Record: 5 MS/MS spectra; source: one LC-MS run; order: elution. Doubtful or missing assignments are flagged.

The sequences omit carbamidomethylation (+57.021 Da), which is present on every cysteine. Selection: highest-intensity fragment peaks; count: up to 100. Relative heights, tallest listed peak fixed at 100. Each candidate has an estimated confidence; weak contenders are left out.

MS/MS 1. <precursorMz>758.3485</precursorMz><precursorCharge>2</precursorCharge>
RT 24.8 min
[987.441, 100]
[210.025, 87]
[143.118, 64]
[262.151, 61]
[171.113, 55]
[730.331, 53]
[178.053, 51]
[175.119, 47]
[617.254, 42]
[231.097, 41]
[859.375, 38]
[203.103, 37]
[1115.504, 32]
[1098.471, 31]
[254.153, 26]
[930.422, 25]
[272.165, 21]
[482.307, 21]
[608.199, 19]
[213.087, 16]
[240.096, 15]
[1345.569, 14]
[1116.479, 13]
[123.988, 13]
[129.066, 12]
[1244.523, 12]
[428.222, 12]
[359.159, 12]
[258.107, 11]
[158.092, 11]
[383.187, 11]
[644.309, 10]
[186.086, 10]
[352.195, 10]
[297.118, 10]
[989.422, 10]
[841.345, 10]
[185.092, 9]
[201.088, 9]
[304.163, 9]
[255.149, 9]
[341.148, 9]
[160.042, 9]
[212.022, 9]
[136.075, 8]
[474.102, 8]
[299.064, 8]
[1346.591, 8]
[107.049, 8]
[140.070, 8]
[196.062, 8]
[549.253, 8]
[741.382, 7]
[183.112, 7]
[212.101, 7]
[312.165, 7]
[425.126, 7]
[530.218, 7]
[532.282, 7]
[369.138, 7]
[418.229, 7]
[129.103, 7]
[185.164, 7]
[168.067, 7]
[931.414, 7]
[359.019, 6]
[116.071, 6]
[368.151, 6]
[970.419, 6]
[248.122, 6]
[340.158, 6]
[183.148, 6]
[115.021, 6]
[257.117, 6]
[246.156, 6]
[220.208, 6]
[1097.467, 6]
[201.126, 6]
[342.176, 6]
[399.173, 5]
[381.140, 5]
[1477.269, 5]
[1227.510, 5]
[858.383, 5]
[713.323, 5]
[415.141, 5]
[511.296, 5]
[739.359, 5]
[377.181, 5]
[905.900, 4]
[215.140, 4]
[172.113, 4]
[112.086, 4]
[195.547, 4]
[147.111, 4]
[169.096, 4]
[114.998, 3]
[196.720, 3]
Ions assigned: 112.09 (imm. R-NH3) | 129.07 (GA internal) | 143.12 (a(2)) | 158.09 (y(1)-NH3) | 171.11 (b(2)) | 175.12 (y(1)) | 183.11 (VT-H2O internal) | 186.09 (QG internal) | 201.09 (AE internal) | 201.13 (VT internal) | 203.10 (TE-CO internal) | 213.09 (TE-H2O internal) | 231.10 (TE internal) | 240.10 (EQ-H2O internal) | 254.15 (b(3)-H2O) | 258.11 (EQ internal) | 272.17 (b(3)) | 304.16 (y(2)) | 341.15 (TEQ-H2O internal) | 359.16 (TEQ internal) | 383.19 (b(4)-H2O) | 530.22 (y(4)) | 549.25 (y(10)-H2O^2+) | 617.25 (y(5)) | 713.32 (y(6)-NH3) | 730.33 (y(6)) | 859.38 (y(7)) | 930.42 (y(8)) | 970.42 (y(9)-NH3) | 987.44 (y(9)) | 1097.47 (y(10)-H2O) | 1098.47 (y(10)-NH3) | 1115.50 (y(10)) | 1227.51 (y(11)-NH3) | 1244.52 (y(11)) | 1345.57 (y(12))
Top hit: AVTEQGAELSN[Ammonia-loss]EER (prob. 70%)
Neutral mass: 1514.682 Da

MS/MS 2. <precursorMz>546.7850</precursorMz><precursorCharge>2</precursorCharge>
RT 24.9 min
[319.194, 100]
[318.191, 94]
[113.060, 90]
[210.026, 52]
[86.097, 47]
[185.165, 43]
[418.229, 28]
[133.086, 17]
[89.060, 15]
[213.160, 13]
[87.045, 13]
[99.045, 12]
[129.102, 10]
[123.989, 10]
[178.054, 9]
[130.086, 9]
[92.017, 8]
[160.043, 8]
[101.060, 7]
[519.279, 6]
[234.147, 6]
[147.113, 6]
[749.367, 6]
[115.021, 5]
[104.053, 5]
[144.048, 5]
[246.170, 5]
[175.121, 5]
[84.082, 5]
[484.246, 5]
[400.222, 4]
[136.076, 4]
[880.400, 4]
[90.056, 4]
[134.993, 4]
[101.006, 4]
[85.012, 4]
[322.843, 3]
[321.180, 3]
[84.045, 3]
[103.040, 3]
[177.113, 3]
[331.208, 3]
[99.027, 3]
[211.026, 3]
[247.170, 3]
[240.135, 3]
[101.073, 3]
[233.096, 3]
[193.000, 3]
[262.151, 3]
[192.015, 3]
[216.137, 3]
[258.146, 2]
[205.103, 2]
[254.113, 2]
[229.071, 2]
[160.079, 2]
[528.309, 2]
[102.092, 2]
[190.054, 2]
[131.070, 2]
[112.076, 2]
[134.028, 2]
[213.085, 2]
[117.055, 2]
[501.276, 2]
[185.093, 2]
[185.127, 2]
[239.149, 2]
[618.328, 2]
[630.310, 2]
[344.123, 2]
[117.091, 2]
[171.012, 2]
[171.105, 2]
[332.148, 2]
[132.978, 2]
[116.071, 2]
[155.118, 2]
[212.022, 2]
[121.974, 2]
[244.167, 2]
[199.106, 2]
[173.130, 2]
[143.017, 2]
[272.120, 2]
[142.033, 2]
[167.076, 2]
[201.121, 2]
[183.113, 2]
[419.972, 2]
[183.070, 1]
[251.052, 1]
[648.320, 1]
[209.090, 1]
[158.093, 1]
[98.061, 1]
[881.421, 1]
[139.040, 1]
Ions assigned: 84.08 (imm. K-NH3) | 86.10 (imm. L/I) | 104.05 (imm. M) | 129.10 (y(1)-H2O) | 130.09 (y(1)-NH3) | 147.11 (y(1)) | 185.17 (a(2)) | 213.16 (b(2)) | 216.14 (y(2)-H2O) | 234.15 (y(2)) | 321.18 (y(3)) | 332.15 (TQ[Deamidated]T internal) | 400.22 (y(4)-H2O) | 418.23 (y(4)) | 519.28 (y(5)) | 630.31 (y(6)-H2O) | 648.32 (y(6)) | 749.37 (y(7)) | 880.40 (y(8))
Top hit: IVMTQ[Deamidated]TPSSK (prob. 98%)
Formula: C46H81N11O17S
Precursor mass error: +2.0 ppm
Neutral mass: 1091.555 Da

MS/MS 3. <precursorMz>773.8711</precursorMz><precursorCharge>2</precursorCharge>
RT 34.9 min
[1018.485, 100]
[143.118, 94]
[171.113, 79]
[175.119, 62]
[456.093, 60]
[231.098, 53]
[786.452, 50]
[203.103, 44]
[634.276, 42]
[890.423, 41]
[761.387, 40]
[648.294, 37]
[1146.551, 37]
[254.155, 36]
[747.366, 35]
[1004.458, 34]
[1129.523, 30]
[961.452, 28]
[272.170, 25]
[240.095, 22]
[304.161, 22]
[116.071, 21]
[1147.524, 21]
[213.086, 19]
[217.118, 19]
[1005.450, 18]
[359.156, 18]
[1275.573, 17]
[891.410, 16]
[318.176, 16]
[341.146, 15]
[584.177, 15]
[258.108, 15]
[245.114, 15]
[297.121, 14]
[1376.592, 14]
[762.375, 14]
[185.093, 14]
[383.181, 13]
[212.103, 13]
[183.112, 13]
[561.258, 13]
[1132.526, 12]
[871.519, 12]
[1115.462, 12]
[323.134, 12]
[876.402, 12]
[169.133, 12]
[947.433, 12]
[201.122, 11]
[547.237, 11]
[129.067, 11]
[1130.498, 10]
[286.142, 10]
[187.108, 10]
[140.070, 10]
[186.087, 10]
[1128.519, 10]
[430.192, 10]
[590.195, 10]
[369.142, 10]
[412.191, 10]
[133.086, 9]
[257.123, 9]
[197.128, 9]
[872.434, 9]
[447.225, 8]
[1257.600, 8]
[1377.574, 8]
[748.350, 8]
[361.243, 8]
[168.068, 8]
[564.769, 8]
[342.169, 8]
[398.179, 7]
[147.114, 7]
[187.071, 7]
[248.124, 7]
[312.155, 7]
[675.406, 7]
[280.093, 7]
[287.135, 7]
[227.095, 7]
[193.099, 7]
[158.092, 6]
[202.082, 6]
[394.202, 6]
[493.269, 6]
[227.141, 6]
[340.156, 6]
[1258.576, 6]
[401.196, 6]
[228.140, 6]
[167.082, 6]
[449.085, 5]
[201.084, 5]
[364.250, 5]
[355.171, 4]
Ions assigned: 143.12 (a(2)) | 158.09 (y(1)-NH3) | 171.11 (b(2)) | 175.12 (y(1)) | 257.12 (QGA internal) | 258.11 (GAE internal) | 287.14 (y(2)-NH3) | 304.16 (y(2)) | 341.15 (TEQ-H2O internal) | 359.16 (TEQ internal) | 401.20 (b(4)) | 430.19 (y(3)-NH3) | 447.23 (y(3)) | 561.26 (y(4)) | 564.77 (y(10)-H2O^2+) | 648.29 (y(5)) | 761.39 (y(6)) | 890.42 (y(7)) | 961.45 (y(8)) | 1018.49 (y(9)) | 1128.52 (y(10)-H2O) | 1129.52 (y(10)-NH3) | 1146.55 (y(10)) | 1258.58 (y(11)-NH3) | 1275.57 (y(11))
Top hit: AVTEQGAELSNE[Methyl]ER (prob. 60%); AVTEQGAELSNEE[Methyl]R (prob. 25%); AVTEQGAE[Methyl]LSNEER (prob. 5%)
Neutral mass: 1545.728 Da

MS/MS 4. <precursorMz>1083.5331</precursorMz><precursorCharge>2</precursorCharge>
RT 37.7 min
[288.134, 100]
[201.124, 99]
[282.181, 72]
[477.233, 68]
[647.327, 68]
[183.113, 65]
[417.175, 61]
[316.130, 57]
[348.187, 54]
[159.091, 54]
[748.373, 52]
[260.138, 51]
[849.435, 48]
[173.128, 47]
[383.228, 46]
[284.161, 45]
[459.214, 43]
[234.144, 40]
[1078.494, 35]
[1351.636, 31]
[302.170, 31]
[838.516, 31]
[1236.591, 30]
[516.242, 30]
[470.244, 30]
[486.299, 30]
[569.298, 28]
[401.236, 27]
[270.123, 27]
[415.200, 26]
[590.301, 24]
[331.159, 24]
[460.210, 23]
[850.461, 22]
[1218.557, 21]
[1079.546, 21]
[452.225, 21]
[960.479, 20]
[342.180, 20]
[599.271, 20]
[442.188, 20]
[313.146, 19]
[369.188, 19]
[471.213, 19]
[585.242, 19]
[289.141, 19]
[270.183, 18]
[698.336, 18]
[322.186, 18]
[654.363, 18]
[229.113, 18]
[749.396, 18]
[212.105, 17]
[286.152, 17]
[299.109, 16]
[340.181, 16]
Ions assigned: 159.09 (imm. W) | 173.13 (a(2)) | 183.11 (b(2)-H2O) | 201.12 (b(2)) | 234.14 (y(2)) | 260.14 (TW-CO internal) | 270.12 (TW-H2O internal) | 282.18 (b(3)-H2O) | 284.16 (TVT-H2O internal) | 288.13 (TW internal) | 302.17 (TVT internal) | 316.13 (WE internal) | 331.16 (y(3)-NH3) | 348.19 (y(3)) | 383.23 (b(4)-H2O) | 401.24 (b(4)) | 417.18 (TWE internal) | 459.21 (y(4)-H2O) | 460.21 (y(4)-NH3) | 477.23 (y(4)) | 516.24 (VTWE internal) | 569.30 (b(5)-H2O) | 590.30 (y(11)^2+) | 647.33 (y(6)) | 748.37 (y(7)) | 849.44 (y(8)) | 960.48 (y(9)-NH3) | 1236.59 (y(12)) | 1351.64 (y(13))
Top hit: VTVTWEVDGTTQTTGIENSK (prob. 99%)
Formula: C92H148N24O36
Precursor mass error: +1.3 ppm
Neutral mass: 2165.052 Da

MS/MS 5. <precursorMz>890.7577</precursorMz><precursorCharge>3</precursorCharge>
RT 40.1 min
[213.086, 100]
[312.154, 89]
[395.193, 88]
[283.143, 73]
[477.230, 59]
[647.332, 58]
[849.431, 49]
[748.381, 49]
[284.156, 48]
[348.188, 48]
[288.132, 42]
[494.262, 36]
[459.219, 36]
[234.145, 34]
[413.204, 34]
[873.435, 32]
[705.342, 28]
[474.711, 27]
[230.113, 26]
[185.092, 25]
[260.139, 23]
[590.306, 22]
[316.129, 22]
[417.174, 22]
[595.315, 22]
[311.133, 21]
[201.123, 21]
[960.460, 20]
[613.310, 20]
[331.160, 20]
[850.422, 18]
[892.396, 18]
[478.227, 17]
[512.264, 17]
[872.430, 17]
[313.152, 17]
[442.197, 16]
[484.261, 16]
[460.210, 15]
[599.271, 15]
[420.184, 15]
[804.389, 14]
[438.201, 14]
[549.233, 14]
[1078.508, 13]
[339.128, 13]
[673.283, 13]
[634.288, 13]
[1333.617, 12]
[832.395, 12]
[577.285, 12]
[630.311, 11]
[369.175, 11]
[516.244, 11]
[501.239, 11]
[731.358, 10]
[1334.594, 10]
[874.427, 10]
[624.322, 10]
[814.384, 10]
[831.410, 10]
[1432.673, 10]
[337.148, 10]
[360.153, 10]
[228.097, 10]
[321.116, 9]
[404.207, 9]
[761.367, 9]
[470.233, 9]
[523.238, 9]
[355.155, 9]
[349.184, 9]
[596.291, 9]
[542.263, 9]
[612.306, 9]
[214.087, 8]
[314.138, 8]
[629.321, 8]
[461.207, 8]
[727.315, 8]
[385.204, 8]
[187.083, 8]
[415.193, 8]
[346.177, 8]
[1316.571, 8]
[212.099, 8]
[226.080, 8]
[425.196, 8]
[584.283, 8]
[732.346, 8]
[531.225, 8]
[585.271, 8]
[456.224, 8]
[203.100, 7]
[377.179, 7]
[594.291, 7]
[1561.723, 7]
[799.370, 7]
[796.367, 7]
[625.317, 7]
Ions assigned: 230.11 (y(4)-H2O^2+) | 234.15 (y(2)) | 283.14 (a(2)) | 311.13 (b(2)) | 312.15 (PDV internal) | 331.16 (y(3)-NH3) | 348.19 (y(3)) | 360.15 (FPD internal) | 413.20 (PDVT internal) | 415.19 (WEV internal) | 417.17 (TWE internal) | 459.22 (y(4)-H2O) | 460.21 (y(4)-NH3) | 477.23 (y(4)) | 516.24 (VTWE internal) | 590.31 (y(5)) | 629.32 (y(6)-H2O) | 630.31 (y(6)-NH3) | 647.33 (y(6)) | 731.36 (y(7)-NH3) | 748.38 (y(7)) | 804.39 (b(7)-H2O) | 831.41 (y(8)-H2O) | 832.40 (y(8)-NH3) | 849.43 (y(8)) | 874.43 (y(16)^2+) | 960.46 (y(9)-NH3) | 1316.57 (y(13)-NH3) | 1333.62 (y(13)) | 1432.67 (y(14)) | 1561.72 (y(15))
Top hit: YFPDVTVTWEVD[Dehydrated]GTTQTTGIENSK (prob. 60%); YFPDVTVTWEVDGT[Dehydrated]TQTTGIENSK (prob. 10%); YFPDVTVTWEVDGTT[Dehydrated]QTTGIENSK (prob. 10%); YFPD[Dehydrated]VTVTWEVDGTTQTTGIENSK (prob. 5%)
Neutral mass: 2669.251 Da

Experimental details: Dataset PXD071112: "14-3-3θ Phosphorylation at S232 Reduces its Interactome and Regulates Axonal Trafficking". Organism: Mus musculus. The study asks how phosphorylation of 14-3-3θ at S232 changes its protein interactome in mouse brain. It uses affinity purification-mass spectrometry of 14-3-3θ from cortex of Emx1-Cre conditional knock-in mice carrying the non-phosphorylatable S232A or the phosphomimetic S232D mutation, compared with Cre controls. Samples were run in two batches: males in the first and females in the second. Sample details: material: cerebral cortex; genotype: 14-3-3θ S232A knock-in; sex: female; time: 3 months of age; extract: anti-14-3-3θ immunoprecipitation. enzyme=trypsin. Instrument = LTQ Orbitrap Velos; fragmentation = HCD.